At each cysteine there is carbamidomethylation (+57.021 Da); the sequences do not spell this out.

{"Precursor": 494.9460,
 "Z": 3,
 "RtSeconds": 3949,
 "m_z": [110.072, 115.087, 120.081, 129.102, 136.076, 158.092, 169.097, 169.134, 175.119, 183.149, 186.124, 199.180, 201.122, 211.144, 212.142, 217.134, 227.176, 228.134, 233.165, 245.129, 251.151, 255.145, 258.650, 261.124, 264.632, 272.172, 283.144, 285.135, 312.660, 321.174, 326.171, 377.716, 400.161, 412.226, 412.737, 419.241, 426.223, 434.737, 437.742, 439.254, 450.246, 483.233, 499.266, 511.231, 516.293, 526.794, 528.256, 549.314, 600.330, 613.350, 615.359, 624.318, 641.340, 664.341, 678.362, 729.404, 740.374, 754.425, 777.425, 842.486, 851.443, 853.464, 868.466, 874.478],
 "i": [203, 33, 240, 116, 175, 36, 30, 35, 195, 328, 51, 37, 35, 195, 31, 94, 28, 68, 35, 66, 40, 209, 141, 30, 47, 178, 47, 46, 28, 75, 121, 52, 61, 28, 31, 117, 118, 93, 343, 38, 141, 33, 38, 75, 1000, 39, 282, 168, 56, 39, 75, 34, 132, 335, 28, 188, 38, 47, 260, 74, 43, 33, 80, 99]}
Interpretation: KDFHILNVPFPR
Conf.: 99%
Other possibilities: none close
Modified residues: none; Share of listed intensity explained: 59%; Bonds covered: 8 of 11; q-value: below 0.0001; From protein: Caib/baif family protein (MXAN_1990, Q1DAU9); Neutral mass: 1481.816 Da; Residues the ladder does not order: K1-H4
Peak annotations: 110.07 -> imm. H | 120.08 -> imm. F | 158.09 -> y1-NH3 | 175.12 -> y1 | 199.18 -> internal IL-CO | 217.13 -> internal PF-CO | 227.18 -> internal IL | 228.13 -> internal LN | 245.13 -> internal PF | 251.15 -> internal HI | 255.15 -> y2-NH3 | 258.65 -> y4++ | 264.63 -> b4++ | 272.17 -> y2 | 285.14 -> internal FH | 312.66 -> b5-NH3++ | 321.17 -> b5++ | 377.72 -> b6++ | 400.16 -> internal DFH | 419.24 -> y3 | 426.22 -> b7-NH3++ | 434.74 -> b7++ | 499.27 -> y4-NH3 | 511.23 -> b4-NH3 | 516.29 -> y4 | 528.26 -> b4 | 613.35 -> a5 | 615.36 -> y5 | 624.32 -> b5-NH3 | 641.34 -> b5 | 729.40 -> y6 | 754.43 -> b6 | 842.49 -> y7 | 851.44 -> b7-NH3 | 868.47 -> b7

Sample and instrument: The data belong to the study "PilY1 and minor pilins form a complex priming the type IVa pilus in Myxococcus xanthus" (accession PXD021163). The sample was taken from Myxococcus xanthus DK 1622. Sample details: strain: DK1622 derivative. Protein digestion was performed with trypsin. Mass spectrometer: Q Exactive.